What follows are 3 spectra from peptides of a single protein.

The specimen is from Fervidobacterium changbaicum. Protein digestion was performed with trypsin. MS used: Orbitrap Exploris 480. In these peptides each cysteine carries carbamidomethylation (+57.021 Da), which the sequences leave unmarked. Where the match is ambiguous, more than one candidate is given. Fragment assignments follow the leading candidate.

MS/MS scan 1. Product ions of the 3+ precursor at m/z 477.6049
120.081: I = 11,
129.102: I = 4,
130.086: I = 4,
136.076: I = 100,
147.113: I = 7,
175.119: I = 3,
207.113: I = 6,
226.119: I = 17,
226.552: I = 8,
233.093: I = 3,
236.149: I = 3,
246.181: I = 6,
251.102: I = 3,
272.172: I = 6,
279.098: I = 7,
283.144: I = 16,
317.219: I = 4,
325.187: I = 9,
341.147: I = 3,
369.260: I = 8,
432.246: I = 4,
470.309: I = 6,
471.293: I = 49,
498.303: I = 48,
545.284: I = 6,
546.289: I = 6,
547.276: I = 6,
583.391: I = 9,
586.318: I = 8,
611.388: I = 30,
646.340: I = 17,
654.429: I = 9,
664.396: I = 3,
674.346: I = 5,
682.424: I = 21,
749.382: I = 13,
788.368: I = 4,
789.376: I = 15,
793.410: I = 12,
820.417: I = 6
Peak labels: 136.076 (imm. Y), 471.293 (y_4), 498.303 (b_4), 611.388 (b_5), 682.424 (b_6), 226.119 (int. PQ), 749.382 (y_6), 325.187 (int. PQV), 654.429 (a_6), 583.391 (a_5), 586.318 (y_5), 369.260 (b_3), 147.113 (y_1), 279.098 (int. YD), 820.417 (y_7), 470.309 (a_4), 246.181 (y_2), 129.102 (y_1-H2O), 130.086 (y_1-NH3), 251.102 (int. YD-CO), 341.147 (int. DPQ), 236.149 (y_4++)
Peptide matches:
  RIVELAYDPQVK (0.99)

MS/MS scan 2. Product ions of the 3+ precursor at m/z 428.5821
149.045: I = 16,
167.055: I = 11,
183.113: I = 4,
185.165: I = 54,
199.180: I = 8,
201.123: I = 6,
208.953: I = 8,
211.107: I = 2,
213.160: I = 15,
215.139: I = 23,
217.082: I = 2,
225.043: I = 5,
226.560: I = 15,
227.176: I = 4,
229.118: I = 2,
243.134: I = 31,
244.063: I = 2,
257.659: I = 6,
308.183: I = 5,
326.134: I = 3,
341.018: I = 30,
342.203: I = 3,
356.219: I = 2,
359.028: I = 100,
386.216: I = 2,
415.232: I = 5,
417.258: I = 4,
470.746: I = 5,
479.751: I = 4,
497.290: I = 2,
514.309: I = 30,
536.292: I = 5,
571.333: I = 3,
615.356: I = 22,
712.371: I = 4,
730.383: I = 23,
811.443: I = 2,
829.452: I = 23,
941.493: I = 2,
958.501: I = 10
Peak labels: 185.165 (a_2), 243.134 (int. LE), 514.309 (y_5), 215.139 (int. LE-CO), 829.452 (y_8), 730.383 (y_7), 615.356 (y_6), 213.160 (b_2), 958.501 (y_9), 199.180 (int. IL-CO), 257.659 (y_5++), 201.123 (int. EV-CO), 536.292 (y_10++), 470.746 (y_9-H2O++), 308.183 (y_6++), 415.232 (y_8++), 479.751 (y_9++), 417.258 (y_4), 227.176 (int. IL), 712.371 (y_7-H2O), 342.203 (int. LEV), 217.082 (int. DT), 356.219 (int. ILE), 811.443 (y_8-H2O), 229.118 (int. EV), 211.107 (int. EV-H2O)
Peptide matches:
  VILEVDTPGRGK (0.99)

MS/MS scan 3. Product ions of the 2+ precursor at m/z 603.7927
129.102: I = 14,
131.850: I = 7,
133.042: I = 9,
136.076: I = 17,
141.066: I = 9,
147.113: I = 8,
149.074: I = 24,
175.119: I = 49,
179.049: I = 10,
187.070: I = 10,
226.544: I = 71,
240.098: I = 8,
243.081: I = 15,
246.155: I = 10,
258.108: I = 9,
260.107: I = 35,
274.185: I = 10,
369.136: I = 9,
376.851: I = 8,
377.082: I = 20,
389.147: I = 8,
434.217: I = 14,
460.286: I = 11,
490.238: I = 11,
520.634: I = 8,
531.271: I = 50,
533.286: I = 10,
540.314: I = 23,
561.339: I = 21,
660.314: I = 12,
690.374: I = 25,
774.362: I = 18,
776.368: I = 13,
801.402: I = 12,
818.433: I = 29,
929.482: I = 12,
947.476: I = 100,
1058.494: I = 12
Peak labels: 947.476 (y_8), 175.119 (y_1), 260.107 (b_2), 818.433 (y_7), 690.374 (y_6), 561.339 (y_5), 243.081 (b_2-NH3), 801.402 (y_7-NH3), 460.286 (y_4), 246.155 (y_2), 258.108 (int. QE), 389.147 (b_3), 240.098 (int. QE-H2O)
Peptide matches:
  MQEQETTIAR (0.99)

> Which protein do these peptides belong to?
DUF3798 domain-containing protein (CBS1_05965, A0ABX5QSL4).

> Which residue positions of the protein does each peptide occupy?
MQEQETTIAR (63-72), RIVELAYDPQVK (72-83), VILEVDTPGRGK (128-139).

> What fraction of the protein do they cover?
The covered part amounts to 33 of 371 residues (9%).